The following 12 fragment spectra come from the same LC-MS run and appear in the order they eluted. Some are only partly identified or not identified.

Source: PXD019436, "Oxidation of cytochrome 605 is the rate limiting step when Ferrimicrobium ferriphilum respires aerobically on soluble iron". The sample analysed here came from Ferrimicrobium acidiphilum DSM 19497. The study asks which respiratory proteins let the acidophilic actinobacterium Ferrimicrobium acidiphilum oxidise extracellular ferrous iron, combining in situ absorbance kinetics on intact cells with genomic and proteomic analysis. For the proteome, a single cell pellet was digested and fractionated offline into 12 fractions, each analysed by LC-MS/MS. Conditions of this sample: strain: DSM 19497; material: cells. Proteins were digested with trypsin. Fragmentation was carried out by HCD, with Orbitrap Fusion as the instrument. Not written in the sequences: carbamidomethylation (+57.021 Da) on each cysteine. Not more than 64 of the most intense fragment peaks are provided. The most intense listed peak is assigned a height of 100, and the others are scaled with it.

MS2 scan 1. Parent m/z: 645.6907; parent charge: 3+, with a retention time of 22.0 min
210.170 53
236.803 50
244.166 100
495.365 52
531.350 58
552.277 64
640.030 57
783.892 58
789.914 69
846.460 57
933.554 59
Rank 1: GVQTHGIHTATGAPIHIPK
Confidence: 0.60
Labelled peaks:
210.170 53 ?
236.803 50 ?
244.166 100 y2
495.365 52 ?
531.350 58 ?
552.277 64 ?
640.030 57 ?
783.892 58 ?
789.914 69 b16^2
846.460 57 b17^2
933.554 59 y9

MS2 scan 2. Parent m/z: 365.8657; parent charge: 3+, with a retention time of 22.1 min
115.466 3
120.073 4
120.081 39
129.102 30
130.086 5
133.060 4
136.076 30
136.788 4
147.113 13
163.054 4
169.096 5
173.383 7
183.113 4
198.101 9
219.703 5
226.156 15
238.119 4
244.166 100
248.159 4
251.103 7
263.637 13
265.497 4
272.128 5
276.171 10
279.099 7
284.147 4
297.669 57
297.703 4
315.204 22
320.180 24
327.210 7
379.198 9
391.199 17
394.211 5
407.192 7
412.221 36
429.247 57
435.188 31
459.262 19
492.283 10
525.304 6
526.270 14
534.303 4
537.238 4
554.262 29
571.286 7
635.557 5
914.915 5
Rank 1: FKDYINAPK
Confidence: 0.99
Chemical formula: C52H78N12O14; Precursor error: -0.7 ppm; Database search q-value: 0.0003
Labelled peaks:
115.466 3 ?
120.073 4 ?
120.081 39 imm F
129.102 30 y1-H2O
130.086 5 y1-NH3
133.060 4 ?
136.076 30 imm Y
136.788 4 ?
147.113 13 y1
163.054 4 ?
169.096 5 internal-AP
173.383 7 ?
183.113 4 ?
198.101 9 ?
219.703 5 ?
226.156 15 y2-H2O
238.119 4 ?
244.166 100 y2
248.159 4 ?
251.103 7 internal-DY-CO
263.637 13 ?
265.497 4 ?
272.128 5 ?
276.171 10 b2
279.099 7 internal-DY
284.147 4 ?
297.669 57 ?
297.703 4 ?
315.204 22 y3
320.180 24 ?
327.210 7 ?
379.198 9 ?
391.199 17 b3
394.211 5 ?
407.192 7 internal-KDY
412.221 36 y4-NH3
429.247 57 y4
435.188 31 ?
459.262 19 ?
492.283 10 ?
525.304 6 y5-NH3
526.270 14 a4
534.303 4 ?
537.238 4 b4-NH3
554.262 29 b4
571.286 7 ?
635.557 5 ?
914.915 5 ?

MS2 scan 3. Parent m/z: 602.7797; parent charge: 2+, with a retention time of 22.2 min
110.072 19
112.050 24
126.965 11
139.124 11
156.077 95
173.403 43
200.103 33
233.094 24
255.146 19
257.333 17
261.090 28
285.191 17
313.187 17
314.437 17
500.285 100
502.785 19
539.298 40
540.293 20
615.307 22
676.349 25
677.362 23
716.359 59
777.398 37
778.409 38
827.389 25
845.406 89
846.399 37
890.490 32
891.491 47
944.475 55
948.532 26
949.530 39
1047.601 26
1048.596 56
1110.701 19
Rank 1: EMVETDPEVR
Confidence: 0.99
Chemical formula: C49H81N13O20S; Precursor error: +0.6 ppm; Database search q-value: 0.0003
Labelled peaks:
110.072 19 ?
112.050 24 ?
126.965 11 ?
139.124 11 ?
156.077 95 ?
173.403 43 ?
200.103 33 ?
233.094 24 a2
255.146 19 ?
257.333 17 ?
261.090 28 b2
285.191 17 ?
313.187 17 ?
314.437 17 ?
500.285 100 y4
502.785 19 ?
539.298 40 ?
540.293 20 ?
615.307 22 y5
676.349 25 ?
677.362 23 ?
716.359 59 y6
777.398 37 ?
778.409 38 ?
827.389 25 y7-H2O
845.406 89 y7
846.399 37 ?
890.490 32 ?
891.491 47 ?
944.475 55 y8
948.532 26 ?
949.530 39 ?
1047.601 26 ?
1048.596 56 ?
1110.701 19 ?

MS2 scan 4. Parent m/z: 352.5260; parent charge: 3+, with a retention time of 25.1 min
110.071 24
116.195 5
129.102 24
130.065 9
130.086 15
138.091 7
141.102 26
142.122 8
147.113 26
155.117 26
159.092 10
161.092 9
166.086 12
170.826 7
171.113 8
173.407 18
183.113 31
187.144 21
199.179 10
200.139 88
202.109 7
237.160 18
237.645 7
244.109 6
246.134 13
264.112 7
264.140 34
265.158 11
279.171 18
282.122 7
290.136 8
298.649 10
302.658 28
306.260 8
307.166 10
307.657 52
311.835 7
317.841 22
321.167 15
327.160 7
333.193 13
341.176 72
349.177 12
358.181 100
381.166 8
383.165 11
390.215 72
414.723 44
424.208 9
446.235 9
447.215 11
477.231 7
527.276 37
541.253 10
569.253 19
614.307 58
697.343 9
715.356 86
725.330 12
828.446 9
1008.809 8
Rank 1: NLLTSHGWK
Confidence: 0.99
Chemical formula: C48H74N14O13; Precursor error: +0.2 ppm; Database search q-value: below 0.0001
Labelled peaks:
110.071 24 imm H
116.195 5 ?
129.102 24 y1-H2O
130.065 9 ?
130.086 15 y1-NH3
138.091 7 ?
141.102 26 ?
142.122 8 ?
147.113 26 y1
155.117 26 ?
159.092 10 imm W
161.092 9 ?
166.086 12 ?
170.826 7 ?
171.113 8 ?
173.407 18 ?
183.113 31 ?
187.144 21 ?
199.179 10 ?
200.139 88 a2
202.109 7 ?
237.160 18 ?
237.645 7 ?
244.109 6 internal-GW
246.134 13 ?
264.112 7 internal-SHG-H2O
264.140 34 y4^2
265.158 11 ?
279.171 18 ?
282.122 7 internal-SHG
290.136 8 ?
298.649 10 y5-H2O^2
302.658 28 ?
306.260 8 ?
307.166 10 ?
307.657 52 y5^2
311.835 7 ?
317.841 22 ?
321.167 15 ?
327.160 7 ?
333.193 13 y2
341.176 72 ?
349.177 12 y6-H2O^2
358.181 100 y6^2
381.166 8 internal-HGW
383.165 11 ?
390.215 72 y3
414.723 44 y7^2
424.208 9 ?
446.235 9 ?
447.215 11 ?
477.231 7 ?
527.276 37 y4
541.253 10 ?
569.253 19 ?
614.307 58 y5
697.343 9 y6-H2O
715.356 86 y6
725.330 12 ?
828.446 9 y7
1008.809 8 ?

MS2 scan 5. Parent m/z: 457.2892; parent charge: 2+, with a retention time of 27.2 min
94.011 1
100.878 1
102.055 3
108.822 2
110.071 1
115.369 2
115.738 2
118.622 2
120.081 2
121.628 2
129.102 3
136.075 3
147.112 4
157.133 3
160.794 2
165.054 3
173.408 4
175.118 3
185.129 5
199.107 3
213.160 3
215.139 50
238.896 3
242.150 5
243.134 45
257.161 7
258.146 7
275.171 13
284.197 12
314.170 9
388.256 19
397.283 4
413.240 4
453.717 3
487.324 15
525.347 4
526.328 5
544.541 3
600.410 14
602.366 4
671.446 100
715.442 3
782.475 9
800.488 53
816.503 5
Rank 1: IEALVLQK
Confidence: 0.99
Chemical formula: C42H76N10O12; Precursor error: -0.6 ppm; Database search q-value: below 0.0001
Labelled peaks:
94.011 1 ?
100.878 1 ?
102.055 3 imm E
108.822 2 ?
110.071 1 ?
115.369 2 ?
115.738 2 ?
118.622 2 ?
120.081 2 ?
121.628 2 ?
129.102 3 y1-H2O
136.075 3 ?
147.112 4 y1
157.133 3 internal-AL-CO
160.794 2 ?
165.054 3 ?
173.408 4 ?
175.118 3 ?
185.129 5 internal-AL
199.107 3 ?
213.160 3 internal-LV
215.139 50 a2
238.896 3 ?
242.150 5 internal-LQ
243.134 45 b2
257.161 7 y2-H2O
258.146 7 y2-NH3
275.171 13 y2
284.197 12 internal-ALV
314.170 9 b3
388.256 19 y3
397.283 4 internal-ALVL
413.240 4 internal-EALV
453.717 3 ?
487.324 15 y4
525.347 4 ?
526.328 5 b5
544.541 3 ?
600.410 14 y5
602.366 4 ?
671.446 100 y6
715.442 3 ?
782.475 9 y7-H2O
800.488 53 y7
816.503 5 ?

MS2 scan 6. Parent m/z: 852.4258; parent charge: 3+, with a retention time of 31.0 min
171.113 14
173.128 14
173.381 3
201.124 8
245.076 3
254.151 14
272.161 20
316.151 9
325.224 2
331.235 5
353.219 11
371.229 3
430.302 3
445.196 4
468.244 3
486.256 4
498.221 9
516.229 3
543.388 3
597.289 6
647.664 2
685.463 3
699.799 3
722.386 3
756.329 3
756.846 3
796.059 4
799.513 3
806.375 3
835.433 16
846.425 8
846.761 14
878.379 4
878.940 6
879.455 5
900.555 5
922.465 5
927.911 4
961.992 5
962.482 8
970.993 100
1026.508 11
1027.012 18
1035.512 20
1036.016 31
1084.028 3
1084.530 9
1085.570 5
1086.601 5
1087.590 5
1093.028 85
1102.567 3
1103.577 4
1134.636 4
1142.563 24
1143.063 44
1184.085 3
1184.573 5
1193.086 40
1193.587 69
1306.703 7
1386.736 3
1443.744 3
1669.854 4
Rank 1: AVTVDEPSSPEHGDYATNAALVLAK
Confidence: 0.99
Chemical formula: C111H175N29O40; Precursor error: +0.2 ppm; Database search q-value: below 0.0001
Labelled peaks:
171.113 14 b2
173.128 14 ?
173.381 3 ?
201.124 8 y2-NH3
245.076 3 internal-DE
254.151 14 b3-H2O
272.161 20 b3
316.151 9 internal-TVD
325.224 2 ?
331.235 5 y3
353.219 11 b4-H2O
371.229 3 b4
430.302 3 y4
445.196 4 internal-TVDE
468.244 3 b5-H2O
486.256 4 b5
498.221 9 internal-PSSPE
516.229 3 ?
543.388 3 y5
597.289 6 b6-H2O
647.664 2 ?
685.463 3 y7
699.799 3 ?
722.386 3 y14^2
756.329 3 ?
756.846 3 ?
796.059 4 ?
799.513 3 y8
806.375 3 ?
835.433 16 y16^2
846.425 8 p-H2O^3
846.761 14 p-NH3^3
878.379 4 ?
878.940 6 y17^2
879.455 5 ?
900.555 5 y9
922.465 5 y18^2
927.911 4 ?
961.992 5 y19-H2O^2
962.482 8 y19-NH3^2
970.993 100 y19^2
1026.508 11 y20-H2O^2
1027.012 18 y20-H2O^2 M+1
1035.512 20 y20^2
1036.016 31 y20^2 M+1
1084.028 3 y21-H2O^2
1084.530 9 ?
1085.570 5 ?
1086.601 5 ?
1087.590 5 ?
1093.028 85 y21^2
1102.567 3 ?
1103.577 4 ?
1134.636 4 ?
1142.563 24 y22^2
1143.063 44 y22^2 M+1
1184.085 3 y23-H2O^2
1184.573 5 y23-NH3^2
1193.086 40 y23^2
1193.587 69 y23^2 M+1
1306.703 7 y13
1386.736 3 ?
1443.744 3 ?
1669.854 4 y16

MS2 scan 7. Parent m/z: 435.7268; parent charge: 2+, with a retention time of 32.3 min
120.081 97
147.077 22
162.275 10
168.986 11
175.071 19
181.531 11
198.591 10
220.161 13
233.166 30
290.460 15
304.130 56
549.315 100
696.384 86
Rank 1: SSFLGFGR
Confidence: 0.90
Chemical formula: C40H59N11O11; Precursor error: -0.6 ppm; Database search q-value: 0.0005
Labelled peaks:
120.081 97 imm F
147.077 22 a2
162.275 10 ?
168.986 11 ?
175.071 19 b2
181.531 11 ?
198.591 10 ?
220.161 13 ?
233.166 30 ?
290.460 15 ?
304.130 56 b3-H2O
549.315 100 y5
696.384 86 y6

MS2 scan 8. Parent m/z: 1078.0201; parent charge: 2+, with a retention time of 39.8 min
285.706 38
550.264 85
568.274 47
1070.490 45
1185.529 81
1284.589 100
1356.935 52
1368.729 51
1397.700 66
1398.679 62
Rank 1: AVAGDATTALVDTYDTMNGIR
Confidence: 0.60
Labelled peaks:
285.706 38 ?
550.264 85 ?
568.274 47 b7-H2O
1070.490 45 y9
1185.529 81 y10
1284.589 100 y11
1356.935 52 ?
1368.729 51 ?
1397.700 66 y12
1398.679 62 ?

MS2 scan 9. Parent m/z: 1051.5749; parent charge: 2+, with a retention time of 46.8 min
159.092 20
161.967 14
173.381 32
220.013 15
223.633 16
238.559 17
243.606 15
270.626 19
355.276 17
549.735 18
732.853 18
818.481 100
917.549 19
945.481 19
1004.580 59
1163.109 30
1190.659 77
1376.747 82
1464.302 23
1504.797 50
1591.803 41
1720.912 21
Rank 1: LVGIGASGAWWSVPAYALGVK
Confidence: 0.90
Chemical formula: C101H152N24O25; Precursor error: -0.4 ppm; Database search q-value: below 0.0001
Labelled peaks:
159.092 20 imm W
161.967 14 ?
173.381 32 ?
220.013 15 ?
223.633 16 ?
238.559 17 ?
243.606 15 ?
270.626 19 ?
355.276 17 ?
549.735 18 ?
732.853 18 ?
818.481 100 y8
917.549 19 y9
945.481 19 ?
1004.580 59 y10
1163.109 30 ?
1190.659 77 y11
1376.747 82 y12
1464.302 23 ?
1504.797 50 y14
1591.803 41 ?
1720.912 21 ?

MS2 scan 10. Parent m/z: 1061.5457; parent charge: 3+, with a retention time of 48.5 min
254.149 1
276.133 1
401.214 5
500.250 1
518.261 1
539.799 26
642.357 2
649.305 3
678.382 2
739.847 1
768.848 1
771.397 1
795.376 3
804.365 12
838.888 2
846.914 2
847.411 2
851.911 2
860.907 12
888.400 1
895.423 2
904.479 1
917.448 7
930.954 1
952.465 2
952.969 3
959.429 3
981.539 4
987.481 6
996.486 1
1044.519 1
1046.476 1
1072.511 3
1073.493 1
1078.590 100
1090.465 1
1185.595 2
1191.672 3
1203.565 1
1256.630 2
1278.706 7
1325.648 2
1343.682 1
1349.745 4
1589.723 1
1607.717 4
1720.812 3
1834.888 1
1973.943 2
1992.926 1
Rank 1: ELFQMPYHPYTEALLASIPPLEGAIPER
Confidence: 0.99
Chemical formula: C148H224N34O42S; Precursor error: -0.2 ppm; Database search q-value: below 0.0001
Labelled peaks:
254.149 1 ?
276.133 1 internal-FQ
401.214 5 y3
500.250 1 b4-H2O
518.261 1 b4
539.799 26 y10^2
642.357 2 y6
649.305 3 b5
678.382 2 ?
739.847 1 ?
768.848 1 b12^2
771.397 1 y7
795.376 3 ?
804.365 12 b13^2
838.888 2 ?
846.914 2 ?
847.411 2 ?
851.911 2 ?
860.907 12 b14^2
888.400 1 ?
895.423 2 ?
904.479 1 ?
917.448 7 b15^2
930.954 1 ?
952.465 2 ?
952.969 3 b16^2
959.429 3 ?
981.539 4 y9
987.481 6 b17-H2O^2
996.486 1 b17^2
1044.519 1 b18-NH3^2
1046.476 1 b8
1072.511 3 ?
1073.493 1 ?
1078.590 100 y10
1090.465 1 ?
1185.595 2 ?
1191.672 3 y11
1203.565 1 ?
1256.630 2 ?
1278.706 7 y12
1325.648 2 ?
1343.682 1 ?
1349.745 4 y13
1589.723 1 b13-H2O
1607.717 4 b13
1720.812 3 b14
1834.888 1 ?
1973.943 2 b17-H2O
1992.926 1 ?

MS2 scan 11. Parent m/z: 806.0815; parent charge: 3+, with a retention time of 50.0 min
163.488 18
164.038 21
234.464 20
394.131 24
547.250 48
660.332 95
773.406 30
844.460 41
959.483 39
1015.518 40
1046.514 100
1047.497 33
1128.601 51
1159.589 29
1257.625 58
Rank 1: LDQILM(+15.99)GDLLEISDALIQDER
Confidence: 0.90
Chemical formula: C103H174N26O38S; Precursor error: +1.0 ppm; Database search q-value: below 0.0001
Labelled peaks:
163.488 18 ?
164.038 21 ?
234.464 20 ?
394.131 24 ?
547.250 48 y4
660.332 95 y5
773.406 30 y6
844.460 41 y7
959.483 39 y8
1015.518 40 b9
1046.514 100 y9
1047.497 33 ?
1128.601 51 b10
1159.589 29 y10
1257.625 58 b11

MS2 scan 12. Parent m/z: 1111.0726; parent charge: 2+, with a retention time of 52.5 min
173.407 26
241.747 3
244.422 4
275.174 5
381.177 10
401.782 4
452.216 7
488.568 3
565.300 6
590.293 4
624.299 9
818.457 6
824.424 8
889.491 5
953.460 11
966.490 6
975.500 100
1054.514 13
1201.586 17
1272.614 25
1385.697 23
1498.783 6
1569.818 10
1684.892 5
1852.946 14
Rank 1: LSAPPADALLAFTESLSFDQK
Confidence: 0.99
Chemical formula: C101H157N23O33; Precursor error: -0.3 ppm; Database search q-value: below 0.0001
Labelled peaks:
173.407 26 ?
241.747 3 ?
244.422 4 ?
275.174 5 y2
381.177 10 internal-PPAD
401.782 4 ?
452.216 7 internal-PPADA
488.568 3 ?
565.300 6 internal-PPADAL
590.293 4 ?
624.299 9 y5
818.457 6 b9-H2O
824.424 8 y7
889.491 5 ?
953.460 11 y8
966.490 6 y18-H2O^2
975.500 100 y18^2
1054.514 13 y9
1201.586 17 y10
1272.614 25 y11
1385.697 23 y12
1498.783 6 y13
1569.818 10 y14
1684.892 5 b17
1852.946 14 y17